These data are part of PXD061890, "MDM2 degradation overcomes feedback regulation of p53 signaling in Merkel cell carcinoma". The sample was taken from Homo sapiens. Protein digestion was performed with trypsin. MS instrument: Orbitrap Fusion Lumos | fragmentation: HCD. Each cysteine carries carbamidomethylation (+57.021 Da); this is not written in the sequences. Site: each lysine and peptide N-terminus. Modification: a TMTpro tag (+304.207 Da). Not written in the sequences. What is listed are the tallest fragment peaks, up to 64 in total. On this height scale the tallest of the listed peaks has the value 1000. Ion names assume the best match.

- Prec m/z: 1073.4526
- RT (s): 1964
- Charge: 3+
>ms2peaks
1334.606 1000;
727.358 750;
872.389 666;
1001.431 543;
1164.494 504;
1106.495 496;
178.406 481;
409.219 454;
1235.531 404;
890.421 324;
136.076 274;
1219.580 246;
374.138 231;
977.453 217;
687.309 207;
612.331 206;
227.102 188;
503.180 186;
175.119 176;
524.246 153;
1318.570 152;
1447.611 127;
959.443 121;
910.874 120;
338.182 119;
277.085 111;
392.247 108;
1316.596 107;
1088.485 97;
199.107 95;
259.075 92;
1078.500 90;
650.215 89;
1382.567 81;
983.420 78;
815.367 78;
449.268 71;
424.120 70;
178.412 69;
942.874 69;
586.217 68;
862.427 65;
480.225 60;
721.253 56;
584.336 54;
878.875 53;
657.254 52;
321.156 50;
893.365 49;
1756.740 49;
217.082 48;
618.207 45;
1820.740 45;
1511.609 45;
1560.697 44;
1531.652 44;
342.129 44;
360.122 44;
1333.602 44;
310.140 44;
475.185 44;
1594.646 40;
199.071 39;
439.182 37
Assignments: y(1) = 175.12; y(2) = 338.18; y(3) = 409.22; y(4) = 524.25; y(5) = 687.31; y(6) = 815.37; y(7) = 872.39; y(8) = 1001.43; y(9) = 1164.49; y(10) = 1235.53; y(11) = 1382.57; y(12) = 1511.61; y(15)++ = 942.87; b(1) = 392.25; b(2) = 449.27; b(3) = 612.33; b(4) = 727.36; b(5) = 890.42; b(6) = 977.45; b(7) = 1106.50; b(8) = 1219.58; b(9) = 1334.61; b(11) = 1560.70; y(2)-NH3 = 321.16; y(8)-H2O = 983.42; y(11)-CH4SO = 1318.57; y(12)-CH4SO = 1447.61; y(13)-CH4SO = 1594.65; y(15)-CH4SO = 1820.74; y(15)-CH4SO++ = 910.87; b(6)-H2O = 959.44; b(7)-H2O = 1088.49; b(9)-H2O = 1316.60; a(3) = 584.34; a(5) = 862.43; a(7) = 1078.50; internal SE-H2O = 199.07; internal PE-CO = 199.11; internal SE = 217.08; internal PE = 227.10; internal EM[+15.9949]-H2O = 259.08; internal EM[+15.9949] = 277.09; internal DPE = 342.13; internal PEM[+15.9949] = 374.14; internal M[+15.9949]EM[+15.9949] = 424.12; internal PEM[+15.9949]E = 503.18; internal PEM[+15.9949]EM[+15.9949] = 650.22; internal PEM[+15.9949]EM[+15.9949]A = 721.25; immonium Y = 136.08
Putative peptide: SGYDYSELDPEM[+15.9949]EM[+15.9949]AYEGQYDAYR 99%
Mods: oxidation on M12 and oxidation on M14
Formula: C133[13C]7H197N29[15N]2O52S2
Monoisotopic mass: 3217.3341 Da
Matched intensity: 89%
Cleavages seen: 22 of 23
From protein: A-kinase anchor protein 8-like (AKAP8L, Q9ULX6)
Organism: Homo sapiens
Observed mass: 3217.336 Da
Stretches of unproven order: P10-E11